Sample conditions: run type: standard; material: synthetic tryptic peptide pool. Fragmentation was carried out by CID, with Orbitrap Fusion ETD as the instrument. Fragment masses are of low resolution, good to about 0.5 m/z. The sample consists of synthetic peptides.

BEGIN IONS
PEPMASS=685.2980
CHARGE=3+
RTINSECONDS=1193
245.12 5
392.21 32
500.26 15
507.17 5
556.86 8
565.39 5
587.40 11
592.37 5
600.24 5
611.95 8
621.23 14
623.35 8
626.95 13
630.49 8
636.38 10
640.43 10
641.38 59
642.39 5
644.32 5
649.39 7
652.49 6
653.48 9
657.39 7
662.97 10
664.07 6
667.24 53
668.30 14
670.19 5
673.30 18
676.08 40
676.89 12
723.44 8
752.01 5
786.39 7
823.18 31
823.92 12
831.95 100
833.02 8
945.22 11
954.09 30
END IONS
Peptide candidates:
  QASQHHGASPGAGTSAGC(+57.02)PFE (90%)
Monoisotopic mass: 2052.8708 Da
Bonds covered: 6 of 20
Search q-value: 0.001
Observed mass: 2052.872 Da
Assignments:
y3 392.21
b12^2 565.39
b14^2 644.32
b16^2 723.44
b18^2 831.95
b19^3 587.40
b20^2 954.09